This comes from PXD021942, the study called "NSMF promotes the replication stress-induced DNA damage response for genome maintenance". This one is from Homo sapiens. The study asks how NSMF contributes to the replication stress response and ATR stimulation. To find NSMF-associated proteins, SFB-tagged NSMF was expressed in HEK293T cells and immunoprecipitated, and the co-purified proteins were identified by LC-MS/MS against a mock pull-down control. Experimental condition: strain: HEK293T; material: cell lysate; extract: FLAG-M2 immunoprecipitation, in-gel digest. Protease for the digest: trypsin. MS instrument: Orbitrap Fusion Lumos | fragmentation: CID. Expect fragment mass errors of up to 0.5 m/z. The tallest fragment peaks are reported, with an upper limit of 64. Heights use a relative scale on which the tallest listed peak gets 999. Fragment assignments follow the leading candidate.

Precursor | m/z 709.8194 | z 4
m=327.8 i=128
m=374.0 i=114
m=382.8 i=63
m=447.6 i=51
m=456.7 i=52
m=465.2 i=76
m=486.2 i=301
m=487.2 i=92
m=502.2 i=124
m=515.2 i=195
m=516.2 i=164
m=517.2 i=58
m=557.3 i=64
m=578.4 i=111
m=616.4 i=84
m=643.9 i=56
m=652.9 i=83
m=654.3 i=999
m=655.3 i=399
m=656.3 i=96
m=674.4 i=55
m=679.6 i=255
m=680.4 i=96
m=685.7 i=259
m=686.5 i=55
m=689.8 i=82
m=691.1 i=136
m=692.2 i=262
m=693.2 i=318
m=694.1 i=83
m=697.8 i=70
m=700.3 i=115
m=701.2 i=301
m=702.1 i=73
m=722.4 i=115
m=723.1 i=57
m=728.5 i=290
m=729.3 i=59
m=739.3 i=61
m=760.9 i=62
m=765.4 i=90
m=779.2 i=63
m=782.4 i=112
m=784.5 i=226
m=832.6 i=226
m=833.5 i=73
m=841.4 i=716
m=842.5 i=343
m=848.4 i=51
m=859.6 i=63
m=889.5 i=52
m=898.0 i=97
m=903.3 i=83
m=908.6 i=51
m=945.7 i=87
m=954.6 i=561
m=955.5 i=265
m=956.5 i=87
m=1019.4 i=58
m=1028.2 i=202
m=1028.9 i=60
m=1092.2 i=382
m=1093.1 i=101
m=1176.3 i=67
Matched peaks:
- y6+, 654.3
- b17++, 841.4
- b19++, 954.6
- y6+ isotope, 655.3
- b21++, 1092.2
- y4+, 486.2
- b21+++, 728.5
- b20+++, 685.7
- b23+++, 784.5
- b17-H2O++, 832.6
- b20++, 1028.2
- y6++, 327.8
- y7+, 782.4
- y10++, 578.4
- y4+ isotope, 487.2
- y7-NH3+, 765.4
- b19-H2O++, 945.7
- y8++, 465.2
- b23++, 1176.3
- y5+, 557.3
- y16++, 848.4
Proposed sequence: NGADHLLADAYSGHDGSPEM[+15.9949]QPAPQNK
Estimated confidence: probable, 90%
Also possible: -
Mods: oxidation on M20; Bond coverage: 7 of 26; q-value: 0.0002; Protein match: NMDA receptor synaptonuclear signaling and neuronal migration factor (NSMF, Q6X4W1); Species: Homo sapiens; Observed mass: 2835.248 Da